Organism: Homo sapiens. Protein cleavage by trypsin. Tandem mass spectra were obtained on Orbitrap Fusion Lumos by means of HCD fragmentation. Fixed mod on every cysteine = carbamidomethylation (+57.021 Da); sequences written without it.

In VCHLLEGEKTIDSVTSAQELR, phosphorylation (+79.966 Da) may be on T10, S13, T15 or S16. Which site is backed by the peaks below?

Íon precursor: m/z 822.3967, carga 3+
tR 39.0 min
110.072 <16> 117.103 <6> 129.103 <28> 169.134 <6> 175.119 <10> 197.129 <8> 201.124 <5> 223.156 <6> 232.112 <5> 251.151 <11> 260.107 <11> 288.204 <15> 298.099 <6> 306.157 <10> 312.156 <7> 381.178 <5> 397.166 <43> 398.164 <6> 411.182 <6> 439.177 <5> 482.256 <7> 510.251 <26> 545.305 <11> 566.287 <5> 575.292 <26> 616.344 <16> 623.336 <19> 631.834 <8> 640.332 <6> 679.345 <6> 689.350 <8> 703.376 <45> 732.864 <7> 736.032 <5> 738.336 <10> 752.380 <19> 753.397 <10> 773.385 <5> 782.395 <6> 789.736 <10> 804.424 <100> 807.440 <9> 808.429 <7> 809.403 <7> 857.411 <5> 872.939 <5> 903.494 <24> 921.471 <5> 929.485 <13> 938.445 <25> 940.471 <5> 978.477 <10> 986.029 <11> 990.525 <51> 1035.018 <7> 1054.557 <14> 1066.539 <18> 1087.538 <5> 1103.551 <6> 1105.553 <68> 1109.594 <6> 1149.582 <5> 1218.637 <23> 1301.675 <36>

The modification lies on T10, hence VCHLLEGEKT[Phospho]IDSVTSAQELR. The site that agrees with y9 at 990.525, y10 at 1105.553 and y11 at 1218.637 is T10 and not S13. The site that agrees with y7 at 804.424, y9 at 990.525 and y10 at 1105.553 is T10 and not T15. y7 at 804.424, y9 at 990.525 and y10 at 1105.553 can be matched with the modification on T10, but not with it on S16.

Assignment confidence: almost certain, 99%
Fragment matches:
110.072: Imm-H
175.119: y1
201.124: int(VT)
223.156: int(HL-CO)
232.112: a2
251.151: int(HL)
260.107: b2
288.204: y2
298.099: int(CH)
397.166: b3
411.182: int(CHL)
482.256: a4
510.251: b4
545.305: y4
575.292: b10-H3PO4++
616.344: y5
623.336: b5
631.834: b11-H3PO4++
689.350: b12-H3PO4++
703.376: y6
732.864: b13-H3PO4++
736.032: y19+++
738.336: b12++
752.380: b6
782.395: b14-H3PO4++
789.736: p-H3PO4+++
804.424: y7
809.403: b7
857.411: y15++
872.939: y16-H3PO4++
903.494: y8
929.485: y17-H3PO4++
938.445: b8
978.477: y17++
986.029: y18-H3PO4++
990.525: y9
1035.018: y18++
1054.557: y19-H3PO4++
1066.539: b9
1087.538: y10-H2O
1103.551: y19++
1105.553: y10
1149.582: b10-H3PO4
1218.637: y11
1301.675: y12-H3PO4